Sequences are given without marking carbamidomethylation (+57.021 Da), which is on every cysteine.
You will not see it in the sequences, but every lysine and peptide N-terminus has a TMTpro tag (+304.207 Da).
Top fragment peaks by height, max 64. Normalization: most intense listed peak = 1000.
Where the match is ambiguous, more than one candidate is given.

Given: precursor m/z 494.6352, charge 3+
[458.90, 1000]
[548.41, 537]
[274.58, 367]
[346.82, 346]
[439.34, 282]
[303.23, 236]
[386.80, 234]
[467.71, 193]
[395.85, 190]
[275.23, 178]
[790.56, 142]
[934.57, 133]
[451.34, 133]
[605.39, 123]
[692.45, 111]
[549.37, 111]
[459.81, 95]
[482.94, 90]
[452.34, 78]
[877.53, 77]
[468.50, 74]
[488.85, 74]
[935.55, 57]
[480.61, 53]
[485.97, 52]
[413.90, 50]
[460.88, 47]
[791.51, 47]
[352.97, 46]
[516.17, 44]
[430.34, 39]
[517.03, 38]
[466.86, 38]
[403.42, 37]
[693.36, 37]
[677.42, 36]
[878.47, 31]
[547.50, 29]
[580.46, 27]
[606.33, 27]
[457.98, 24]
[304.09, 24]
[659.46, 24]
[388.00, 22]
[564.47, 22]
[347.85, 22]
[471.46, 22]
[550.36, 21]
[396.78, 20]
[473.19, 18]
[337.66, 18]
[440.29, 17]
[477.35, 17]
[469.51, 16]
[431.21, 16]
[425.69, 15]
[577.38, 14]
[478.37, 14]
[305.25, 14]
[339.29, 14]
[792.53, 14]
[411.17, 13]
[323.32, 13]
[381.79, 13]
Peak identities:
  274.58 b2²⁺
  303.23 b3²⁺
  346.82 b4²⁺
  395.85 y4²⁺
  439.34 y5²⁺
  451.34 y1
  458.90 y6-H2O²⁺
  467.71 y6²⁺
  548.41 b2
  549.37 b2 M+1
  580.46 y2
  605.39 b3
  606.33 b3 M+1
  692.45 b4
  790.56 y4
  791.51 y4 M+1
  877.53 y5
  878.47 y5 M+1
  934.57 y6
  935.55 y6 M+1
Top candidate: RSGSPLEK
Posterior probability: 85%
Other candidates: GDISISGPK, 10%
More than one peptide fits the precursor and some of the fragments.
Mods: only the fixed ones | Formula: C52[13C]14H114N14[15N]4O19 | Source protein: Eukaryotic translation initiation factor 4E transporter (EIF4ENIF1, Q9NRA8) | Location: 135-142 | Organism: Homo sapiens | Precursor neutral mass: 1480.884 Da | Order not shown by the fragments: R1-S2, P5-L6

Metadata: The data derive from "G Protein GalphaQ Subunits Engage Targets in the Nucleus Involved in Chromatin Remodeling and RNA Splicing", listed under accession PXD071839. The sample analysed here came from Homo sapiens. Sample details: strain: HEK293A; material: cells; extract: streptavidin pulldown of biotinylated proteins; multiplexed conditions: Galphaq(Q209L)-TurboID, Galphaq(wild type)-TurboID, TurboID-CaaX control. Proteolysis: trypsin. Run on Orbitrap Fusion, fragmented with CID. Fragments were measured at unit resolution, so match them within 0.5 m/z.